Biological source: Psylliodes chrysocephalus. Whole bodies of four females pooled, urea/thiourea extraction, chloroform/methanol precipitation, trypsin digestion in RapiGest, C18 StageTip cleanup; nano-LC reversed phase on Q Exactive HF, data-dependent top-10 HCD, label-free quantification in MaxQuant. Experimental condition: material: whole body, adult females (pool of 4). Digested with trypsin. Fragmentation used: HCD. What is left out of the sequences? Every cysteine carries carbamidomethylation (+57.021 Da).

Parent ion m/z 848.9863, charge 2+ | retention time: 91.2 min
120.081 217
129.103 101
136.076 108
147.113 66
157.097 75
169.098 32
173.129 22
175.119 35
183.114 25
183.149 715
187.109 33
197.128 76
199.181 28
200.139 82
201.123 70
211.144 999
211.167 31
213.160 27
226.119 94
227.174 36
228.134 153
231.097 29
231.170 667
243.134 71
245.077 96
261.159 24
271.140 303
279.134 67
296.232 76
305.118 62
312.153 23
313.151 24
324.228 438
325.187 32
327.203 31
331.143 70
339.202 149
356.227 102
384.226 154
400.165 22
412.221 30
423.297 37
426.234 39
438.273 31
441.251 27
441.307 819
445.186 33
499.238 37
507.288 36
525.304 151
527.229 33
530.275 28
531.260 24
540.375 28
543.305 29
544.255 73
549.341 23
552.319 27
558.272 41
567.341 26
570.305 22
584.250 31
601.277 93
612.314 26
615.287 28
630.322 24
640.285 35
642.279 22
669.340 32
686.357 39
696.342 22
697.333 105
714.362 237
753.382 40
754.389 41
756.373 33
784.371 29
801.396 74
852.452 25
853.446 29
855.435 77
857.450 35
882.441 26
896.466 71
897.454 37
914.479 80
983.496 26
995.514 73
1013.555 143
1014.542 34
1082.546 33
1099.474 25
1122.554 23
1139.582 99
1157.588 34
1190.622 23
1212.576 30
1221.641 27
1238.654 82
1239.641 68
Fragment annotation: 231.170: y2 +IV; 441.307: y4 +PI; 540.375: y5 +V; 157.097: b2 +GV; 271.140: b3 +N; 384.226: b4 +I; 544.255: b5 +C; 601.277: b6 +G; 714.362: b7 +I; 801.396: b8 +S; 914.479: b9 +L; 1013.555: b10 +V; 1157.588: b12 +GS; 213.160: y2-H2O; 423.297: y4-H2O; 527.229: b5-NH3; 584.250: b6-NH3; 697.333: b7-NH3; 784.371: b8-NH3; 896.466: b9-H2O; 897.454: b9-NH3; 1139.582: b12-H2O; 1238.654: b13-H2O; 1239.641: b13-NH3; 129.103: a2; 356.227: a4; 324.228: PII internal; 327.203: VNI internal; 331.143: ICG internal; 445.186: NICG internal
Top candidate: GVNICGISLVGSVPIIV
Probability: 99%
Monoisotopic mass: 1695.9593 Da | Backbone bonds with an ion: 12 of 16 | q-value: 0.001